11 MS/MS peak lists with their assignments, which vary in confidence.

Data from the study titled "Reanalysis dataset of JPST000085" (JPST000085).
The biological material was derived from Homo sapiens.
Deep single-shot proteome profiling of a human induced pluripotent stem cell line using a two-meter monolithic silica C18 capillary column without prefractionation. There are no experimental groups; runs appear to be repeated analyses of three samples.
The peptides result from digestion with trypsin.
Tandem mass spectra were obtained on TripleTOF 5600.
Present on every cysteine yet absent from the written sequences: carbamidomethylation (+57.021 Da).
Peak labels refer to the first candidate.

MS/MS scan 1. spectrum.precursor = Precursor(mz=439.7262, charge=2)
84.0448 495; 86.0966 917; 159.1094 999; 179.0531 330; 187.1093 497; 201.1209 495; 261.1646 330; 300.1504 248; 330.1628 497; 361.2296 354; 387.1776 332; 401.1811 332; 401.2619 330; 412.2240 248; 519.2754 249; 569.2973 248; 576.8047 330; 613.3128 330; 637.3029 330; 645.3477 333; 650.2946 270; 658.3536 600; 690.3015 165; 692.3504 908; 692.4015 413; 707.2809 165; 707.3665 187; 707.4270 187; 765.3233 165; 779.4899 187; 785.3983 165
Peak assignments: -
Putative IDs: unassigned

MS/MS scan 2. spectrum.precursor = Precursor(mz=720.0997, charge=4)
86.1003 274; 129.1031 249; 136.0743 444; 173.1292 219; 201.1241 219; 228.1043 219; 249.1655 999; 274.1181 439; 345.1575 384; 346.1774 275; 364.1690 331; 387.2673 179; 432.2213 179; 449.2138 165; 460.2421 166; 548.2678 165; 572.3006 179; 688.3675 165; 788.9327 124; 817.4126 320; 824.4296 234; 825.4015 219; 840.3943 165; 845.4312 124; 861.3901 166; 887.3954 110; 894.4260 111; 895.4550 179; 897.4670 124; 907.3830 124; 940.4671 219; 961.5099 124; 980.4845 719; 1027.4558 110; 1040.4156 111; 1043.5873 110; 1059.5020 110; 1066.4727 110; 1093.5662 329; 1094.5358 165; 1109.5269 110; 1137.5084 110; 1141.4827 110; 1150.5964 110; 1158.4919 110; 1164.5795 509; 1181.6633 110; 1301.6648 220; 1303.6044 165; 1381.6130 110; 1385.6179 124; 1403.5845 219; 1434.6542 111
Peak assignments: -
Putative IDs: no confident match

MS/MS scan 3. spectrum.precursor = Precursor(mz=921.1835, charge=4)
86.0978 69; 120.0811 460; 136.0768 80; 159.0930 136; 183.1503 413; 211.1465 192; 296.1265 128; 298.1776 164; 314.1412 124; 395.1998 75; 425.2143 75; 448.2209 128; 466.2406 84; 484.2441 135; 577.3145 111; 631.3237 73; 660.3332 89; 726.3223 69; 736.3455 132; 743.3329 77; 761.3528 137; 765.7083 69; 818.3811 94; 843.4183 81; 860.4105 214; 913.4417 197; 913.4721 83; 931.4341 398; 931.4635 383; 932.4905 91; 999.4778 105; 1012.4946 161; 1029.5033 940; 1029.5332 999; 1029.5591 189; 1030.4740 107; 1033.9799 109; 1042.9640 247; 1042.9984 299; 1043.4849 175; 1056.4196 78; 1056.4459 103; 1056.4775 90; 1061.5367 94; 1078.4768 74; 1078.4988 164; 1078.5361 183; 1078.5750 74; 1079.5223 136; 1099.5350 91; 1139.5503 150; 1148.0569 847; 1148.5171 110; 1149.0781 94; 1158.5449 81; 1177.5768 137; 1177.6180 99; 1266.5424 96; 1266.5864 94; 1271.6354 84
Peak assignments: -
Putative IDs: unassigned

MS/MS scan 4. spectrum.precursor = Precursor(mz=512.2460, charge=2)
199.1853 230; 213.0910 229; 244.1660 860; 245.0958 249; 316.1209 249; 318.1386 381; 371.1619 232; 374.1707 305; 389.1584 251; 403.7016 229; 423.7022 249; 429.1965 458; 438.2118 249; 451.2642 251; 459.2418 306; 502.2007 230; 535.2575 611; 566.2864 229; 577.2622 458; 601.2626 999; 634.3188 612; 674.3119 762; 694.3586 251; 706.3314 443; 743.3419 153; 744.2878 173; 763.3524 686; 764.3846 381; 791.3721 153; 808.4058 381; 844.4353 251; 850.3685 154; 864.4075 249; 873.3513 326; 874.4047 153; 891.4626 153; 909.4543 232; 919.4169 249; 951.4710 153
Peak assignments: 451.2642 (y3), 566.2864 (y4), 694.3586 (y5), 808.4058 (y6), 909.4543 (y7), 791.3721 (y6-NH3)
Putative IDs:
1. NTNQDIYR (confidence 90%)

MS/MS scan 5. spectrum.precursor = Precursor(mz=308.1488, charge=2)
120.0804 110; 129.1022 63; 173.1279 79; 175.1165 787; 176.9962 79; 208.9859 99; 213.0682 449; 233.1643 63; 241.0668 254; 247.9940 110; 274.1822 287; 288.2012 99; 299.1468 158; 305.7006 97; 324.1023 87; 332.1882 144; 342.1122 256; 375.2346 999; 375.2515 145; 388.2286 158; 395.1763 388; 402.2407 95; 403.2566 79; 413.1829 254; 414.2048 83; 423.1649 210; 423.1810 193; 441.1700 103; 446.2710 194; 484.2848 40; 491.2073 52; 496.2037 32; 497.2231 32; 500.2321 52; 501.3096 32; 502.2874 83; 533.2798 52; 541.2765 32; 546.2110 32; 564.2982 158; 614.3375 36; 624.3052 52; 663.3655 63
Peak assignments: -
Putative IDs: unidentified

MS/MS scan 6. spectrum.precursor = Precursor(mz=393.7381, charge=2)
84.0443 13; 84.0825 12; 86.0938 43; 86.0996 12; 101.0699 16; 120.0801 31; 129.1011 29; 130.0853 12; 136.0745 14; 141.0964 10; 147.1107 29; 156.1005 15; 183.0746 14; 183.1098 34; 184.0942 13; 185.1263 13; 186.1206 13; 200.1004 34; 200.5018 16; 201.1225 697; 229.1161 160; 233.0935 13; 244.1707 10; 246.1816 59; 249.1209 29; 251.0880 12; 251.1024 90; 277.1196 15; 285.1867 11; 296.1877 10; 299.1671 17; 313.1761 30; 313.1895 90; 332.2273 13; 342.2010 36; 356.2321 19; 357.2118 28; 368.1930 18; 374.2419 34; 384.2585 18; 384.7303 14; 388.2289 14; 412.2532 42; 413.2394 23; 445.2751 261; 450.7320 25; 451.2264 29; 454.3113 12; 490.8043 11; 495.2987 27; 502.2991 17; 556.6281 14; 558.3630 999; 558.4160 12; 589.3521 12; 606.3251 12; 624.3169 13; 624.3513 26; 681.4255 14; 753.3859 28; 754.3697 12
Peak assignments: 147.1107 (y1), 246.1816 (y2), 374.2419 (y3), 445.2751 (y4), 558.3630 (y5), 229.1161 (b2), 342.2010 (b3), 413.2394 (b4), 129.1011 (y1-H2O), 130.0853 (y1-NH3), 357.2118 (y3-NH3), 201.1225 (a2), 384.7303 (p-H2O^2), 185.1263 (LA internal), 200.1004 (AQ internal), 412.2532 (LAQV internal), 84.0443 (immonium Q-NH3), 86.0938 (immonium L/I), 101.0699 (immonium Q)
Putative IDs:
1. DILAQVK (confidence 75%)
2. none of these (confidence 25%)

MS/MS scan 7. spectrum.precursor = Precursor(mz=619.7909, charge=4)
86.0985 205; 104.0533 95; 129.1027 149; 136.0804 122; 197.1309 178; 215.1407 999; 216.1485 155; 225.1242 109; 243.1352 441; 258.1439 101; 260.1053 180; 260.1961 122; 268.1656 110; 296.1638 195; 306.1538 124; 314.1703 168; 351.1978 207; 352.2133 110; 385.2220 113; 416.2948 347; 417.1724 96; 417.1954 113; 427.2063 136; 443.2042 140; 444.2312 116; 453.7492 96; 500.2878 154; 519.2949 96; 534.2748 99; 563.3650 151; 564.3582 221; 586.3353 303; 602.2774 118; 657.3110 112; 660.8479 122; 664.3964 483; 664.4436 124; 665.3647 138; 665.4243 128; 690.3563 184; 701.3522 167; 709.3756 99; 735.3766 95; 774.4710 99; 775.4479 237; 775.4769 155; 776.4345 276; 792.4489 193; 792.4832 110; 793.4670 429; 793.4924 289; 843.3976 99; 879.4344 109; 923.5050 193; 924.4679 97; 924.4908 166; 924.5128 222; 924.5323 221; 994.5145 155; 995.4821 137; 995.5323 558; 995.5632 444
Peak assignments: -
Putative IDs: not identified

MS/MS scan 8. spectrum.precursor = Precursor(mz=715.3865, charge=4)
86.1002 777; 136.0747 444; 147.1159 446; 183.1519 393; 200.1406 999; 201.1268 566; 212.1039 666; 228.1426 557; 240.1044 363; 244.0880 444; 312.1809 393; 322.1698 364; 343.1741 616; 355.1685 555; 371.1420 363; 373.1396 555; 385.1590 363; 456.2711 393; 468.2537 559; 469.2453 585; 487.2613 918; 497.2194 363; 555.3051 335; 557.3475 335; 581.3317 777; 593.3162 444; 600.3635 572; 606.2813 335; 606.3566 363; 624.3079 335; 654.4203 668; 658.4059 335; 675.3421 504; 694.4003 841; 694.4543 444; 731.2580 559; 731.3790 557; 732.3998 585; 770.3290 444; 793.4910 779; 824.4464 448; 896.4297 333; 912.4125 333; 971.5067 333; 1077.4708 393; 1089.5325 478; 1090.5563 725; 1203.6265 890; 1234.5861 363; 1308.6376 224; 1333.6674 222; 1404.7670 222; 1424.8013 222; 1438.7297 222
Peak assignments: -
Putative IDs: not identified

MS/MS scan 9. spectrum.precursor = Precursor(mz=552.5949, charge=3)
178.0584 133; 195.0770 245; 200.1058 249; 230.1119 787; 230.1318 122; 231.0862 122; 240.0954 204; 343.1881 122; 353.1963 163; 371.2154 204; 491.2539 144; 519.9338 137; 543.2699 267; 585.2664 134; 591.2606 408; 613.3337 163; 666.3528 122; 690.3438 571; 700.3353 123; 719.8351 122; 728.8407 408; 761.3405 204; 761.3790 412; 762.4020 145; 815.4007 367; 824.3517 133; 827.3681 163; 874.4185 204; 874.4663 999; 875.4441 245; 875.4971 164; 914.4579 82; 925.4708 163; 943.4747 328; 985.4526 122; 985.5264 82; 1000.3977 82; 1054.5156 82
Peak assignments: 613.3337 (y5), 815.4007 (y7), 943.4747 (y8), 728.8407 (y12^2), 200.1058 (b2), 585.2664 (b5), 353.1963 (y3-H2O), 666.3528 (y6-H2O), 925.4708 (y8-H2O), 1054.5156 (y9-NH3), 719.8351 (y12-H2O^2), 824.3517 (b7-NH3)
Putative IDs:
1. AQEQQQQMAELHSK (confidence 85%)
2. none of these (confidence 15%)

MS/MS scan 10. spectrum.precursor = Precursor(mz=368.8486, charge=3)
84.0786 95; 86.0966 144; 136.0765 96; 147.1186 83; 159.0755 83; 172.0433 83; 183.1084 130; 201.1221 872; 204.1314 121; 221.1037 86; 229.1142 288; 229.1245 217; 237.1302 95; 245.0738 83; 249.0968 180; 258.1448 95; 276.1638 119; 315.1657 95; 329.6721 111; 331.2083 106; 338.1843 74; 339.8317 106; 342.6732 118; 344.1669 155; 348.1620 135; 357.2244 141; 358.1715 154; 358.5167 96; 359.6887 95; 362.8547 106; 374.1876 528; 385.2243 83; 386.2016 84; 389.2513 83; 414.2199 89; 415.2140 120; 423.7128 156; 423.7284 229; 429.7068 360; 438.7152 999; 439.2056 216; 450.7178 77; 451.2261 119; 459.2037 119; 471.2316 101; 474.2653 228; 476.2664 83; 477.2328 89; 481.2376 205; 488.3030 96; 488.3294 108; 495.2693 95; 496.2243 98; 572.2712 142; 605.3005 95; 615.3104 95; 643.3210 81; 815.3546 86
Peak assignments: -
Putative IDs: not identified

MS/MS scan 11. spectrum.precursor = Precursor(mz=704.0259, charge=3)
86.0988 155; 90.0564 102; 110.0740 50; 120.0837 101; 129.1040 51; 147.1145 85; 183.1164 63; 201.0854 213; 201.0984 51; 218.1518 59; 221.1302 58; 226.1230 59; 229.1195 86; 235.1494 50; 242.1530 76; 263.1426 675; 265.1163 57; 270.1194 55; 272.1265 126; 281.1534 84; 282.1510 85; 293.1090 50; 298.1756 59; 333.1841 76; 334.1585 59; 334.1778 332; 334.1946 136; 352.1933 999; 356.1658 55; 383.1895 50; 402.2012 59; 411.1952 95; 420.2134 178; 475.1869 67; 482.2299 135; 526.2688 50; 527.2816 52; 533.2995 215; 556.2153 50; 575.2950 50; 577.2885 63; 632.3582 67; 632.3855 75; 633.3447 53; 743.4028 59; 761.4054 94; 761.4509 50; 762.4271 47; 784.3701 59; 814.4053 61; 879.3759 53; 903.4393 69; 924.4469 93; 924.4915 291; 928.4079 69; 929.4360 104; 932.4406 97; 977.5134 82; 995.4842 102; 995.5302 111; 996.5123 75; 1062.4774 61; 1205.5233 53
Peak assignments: -
Putative IDs: unknown